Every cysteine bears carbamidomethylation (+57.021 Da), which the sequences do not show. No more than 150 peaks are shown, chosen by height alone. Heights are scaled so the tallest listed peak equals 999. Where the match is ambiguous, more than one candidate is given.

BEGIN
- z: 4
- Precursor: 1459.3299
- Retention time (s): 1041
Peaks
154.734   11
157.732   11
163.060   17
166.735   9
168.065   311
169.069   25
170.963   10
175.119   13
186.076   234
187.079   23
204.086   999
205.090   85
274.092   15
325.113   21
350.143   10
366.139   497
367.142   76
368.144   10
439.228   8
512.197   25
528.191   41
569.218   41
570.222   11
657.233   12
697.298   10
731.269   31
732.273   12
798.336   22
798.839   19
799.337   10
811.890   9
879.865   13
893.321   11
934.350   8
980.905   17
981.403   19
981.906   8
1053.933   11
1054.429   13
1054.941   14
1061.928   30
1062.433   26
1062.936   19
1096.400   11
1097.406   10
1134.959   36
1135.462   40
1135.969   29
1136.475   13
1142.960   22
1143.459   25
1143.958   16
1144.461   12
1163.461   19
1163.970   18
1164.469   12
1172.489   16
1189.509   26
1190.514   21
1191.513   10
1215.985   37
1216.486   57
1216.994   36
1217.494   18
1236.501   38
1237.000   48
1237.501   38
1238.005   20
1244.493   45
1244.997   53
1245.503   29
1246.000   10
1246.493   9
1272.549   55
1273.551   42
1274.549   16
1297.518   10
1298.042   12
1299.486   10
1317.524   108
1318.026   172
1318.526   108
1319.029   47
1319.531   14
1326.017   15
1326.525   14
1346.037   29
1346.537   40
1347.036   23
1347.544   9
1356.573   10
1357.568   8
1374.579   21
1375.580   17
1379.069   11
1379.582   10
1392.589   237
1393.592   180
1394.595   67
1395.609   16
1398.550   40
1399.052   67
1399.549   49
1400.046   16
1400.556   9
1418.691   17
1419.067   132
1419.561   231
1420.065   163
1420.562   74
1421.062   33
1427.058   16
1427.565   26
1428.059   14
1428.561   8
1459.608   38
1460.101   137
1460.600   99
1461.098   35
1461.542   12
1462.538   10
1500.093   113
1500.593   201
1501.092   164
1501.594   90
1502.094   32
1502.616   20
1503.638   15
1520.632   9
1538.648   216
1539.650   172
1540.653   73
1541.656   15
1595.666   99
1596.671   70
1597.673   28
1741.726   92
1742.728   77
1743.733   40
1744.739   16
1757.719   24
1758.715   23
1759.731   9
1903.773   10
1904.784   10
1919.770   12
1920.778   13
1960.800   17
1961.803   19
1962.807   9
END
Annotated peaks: y1 175.12; y7 2+ 512.20; y8 2+ 569.22; y9 1236.50; y10 1392.59; y24 2+ 1503.64; b16 1903.77; b23 2+ 1346.04; y10-H2O 1374.58; oxonium HexNAc-2H2O 168.07; oxonium HexNAc-H2O 186.08; oxonium HexNAc 204.09; oxonium NeuAc-H2O 274.09; oxonium HexHexNAc 366.14; oxonium Hex2HexNAc 528.19; oxonium HexHexNAcNeuAc 657.23; Y3 4+ 1163.46; Y5 4+ 1244.49; oxonium HexNAc-2H2O isotope 169.07; oxonium HexNAc-H2O isotope 187.08; oxonium HexNAc isotope 205.09; oxonium HexHexNAc isotope 367.14; oxonium HexHexNAc 2nd isotope 368.14; y9 isotope 1237.50; b23 2+ isotope 1346.54; b23 2+ 2nd isotope 1347.04; b23 2+ 3rd isotope 1347.54; y10-H2O isotope 1375.58; y10 isotope 1393.59; y10 2nd isotope 1394.60; y10 3rd isotope 1395.61; b16 isotope 1904.78
Matches:
  CEGDVNECLSNPCDPRGTQNCVQRVNDFHCECR, glycosylated (about 1752 Da of glycan, composition uncertain), probable, 90%
Observed mass: 5833.290 Da

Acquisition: Proteins were proteolysed with trypsin. The technique used to fragment the peptides was HCD.